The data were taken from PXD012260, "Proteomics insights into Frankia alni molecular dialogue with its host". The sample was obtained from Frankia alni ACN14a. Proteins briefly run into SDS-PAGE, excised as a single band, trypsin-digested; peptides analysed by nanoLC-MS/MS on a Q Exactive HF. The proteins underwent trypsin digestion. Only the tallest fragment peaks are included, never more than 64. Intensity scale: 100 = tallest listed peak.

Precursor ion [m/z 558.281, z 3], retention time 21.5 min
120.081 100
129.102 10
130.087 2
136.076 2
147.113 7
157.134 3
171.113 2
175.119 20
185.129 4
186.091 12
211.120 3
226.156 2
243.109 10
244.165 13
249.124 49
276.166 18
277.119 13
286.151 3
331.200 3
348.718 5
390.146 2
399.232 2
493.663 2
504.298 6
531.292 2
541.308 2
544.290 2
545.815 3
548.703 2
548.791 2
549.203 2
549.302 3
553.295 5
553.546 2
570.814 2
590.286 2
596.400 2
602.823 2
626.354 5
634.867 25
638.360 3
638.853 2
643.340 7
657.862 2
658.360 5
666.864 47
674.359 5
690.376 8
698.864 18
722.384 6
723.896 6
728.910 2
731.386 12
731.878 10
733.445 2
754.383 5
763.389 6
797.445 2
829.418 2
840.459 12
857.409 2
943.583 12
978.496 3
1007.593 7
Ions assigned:
ion	m/z
imm. F	120.08
a2	249.12
y12-CH4SO^2	666.86
y12^2	698.86
b2	277.12
y2	244.17
y13-CH4SO^2	731.39
y8-CH4SO	943.58
y1-H2O	129.10
int(GGQ)	243.11
y1	147.11
y8	1007.59
y8^2	504.30
y13^2	763.39
y13-H2O^2	754.38
y6-CH4SO	733.45
y2-H2O	226.16
y1-NH3	130.09
y6	797.45
int(GGQM(ox))	390.15
y6^2	399.23
Top candidate: FEGGQM(ox)PLHM(ox)RLPK, 0.90
PTMs: oxidation on M6 and oxidation on M10; Chemical formula: C73H117N21O20S2; Calculated monoisotopic mass: 1671.8225 Da; Bond coverage: 6 of 13; Source protein: Large ribosomal subunit protein uL15 (rplO, Q0RRQ2); Position in protein: 79-92; Neutral mass: 1671.821 Da